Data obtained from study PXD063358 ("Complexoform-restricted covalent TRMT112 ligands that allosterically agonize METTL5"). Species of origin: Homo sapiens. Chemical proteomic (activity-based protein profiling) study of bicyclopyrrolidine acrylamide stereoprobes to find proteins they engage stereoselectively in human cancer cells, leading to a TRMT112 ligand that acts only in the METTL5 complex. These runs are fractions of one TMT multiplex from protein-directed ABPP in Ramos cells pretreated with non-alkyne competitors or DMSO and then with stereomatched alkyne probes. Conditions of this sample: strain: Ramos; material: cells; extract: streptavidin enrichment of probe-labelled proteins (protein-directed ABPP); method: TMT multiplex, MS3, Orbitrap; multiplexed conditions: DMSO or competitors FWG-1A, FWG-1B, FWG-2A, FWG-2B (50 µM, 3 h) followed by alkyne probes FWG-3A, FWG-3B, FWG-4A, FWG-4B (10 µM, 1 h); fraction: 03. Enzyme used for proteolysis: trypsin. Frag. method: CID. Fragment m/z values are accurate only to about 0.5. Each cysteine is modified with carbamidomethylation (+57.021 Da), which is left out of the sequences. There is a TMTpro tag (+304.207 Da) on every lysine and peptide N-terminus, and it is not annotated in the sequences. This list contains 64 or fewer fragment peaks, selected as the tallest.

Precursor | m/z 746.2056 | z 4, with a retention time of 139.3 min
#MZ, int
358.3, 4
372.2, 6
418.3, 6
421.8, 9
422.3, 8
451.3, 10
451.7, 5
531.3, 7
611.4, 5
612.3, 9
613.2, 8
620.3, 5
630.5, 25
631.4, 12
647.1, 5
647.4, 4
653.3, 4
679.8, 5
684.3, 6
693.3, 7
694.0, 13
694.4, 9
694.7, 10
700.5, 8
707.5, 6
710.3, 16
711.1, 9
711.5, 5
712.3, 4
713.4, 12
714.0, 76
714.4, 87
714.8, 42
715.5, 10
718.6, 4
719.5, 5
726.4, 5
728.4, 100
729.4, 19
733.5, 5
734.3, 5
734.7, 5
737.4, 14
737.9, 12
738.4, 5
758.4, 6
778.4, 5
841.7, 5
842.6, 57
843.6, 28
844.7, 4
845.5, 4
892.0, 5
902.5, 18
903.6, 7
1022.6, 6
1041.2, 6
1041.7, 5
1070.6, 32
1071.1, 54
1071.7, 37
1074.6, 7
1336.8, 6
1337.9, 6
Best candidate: LIVLVPPSKPTVNIPSSATIGNR
How sure: strong
Not ruled out: none close
Modified residues: only the fixed ones
Formula: C123[13C]14H235N31[15N]4O37
Precursor mass error: -0.0 ppm
Backbone bonds with an ion: 6 of 22
Protein match: Junctional adhesion molecule A (F11R, Q9Y624)
Organism: Homo sapiens
Assigned peaks:
714.0 y14++
842.6 b5+
1070.6 y18++
843.6 b5+ 13C
630.5 b3+
902.5 y9+
700.5 y7-H2O+
903.6 y9+ 13C
531.3 b2+
418.3 b1+
451.7 y9++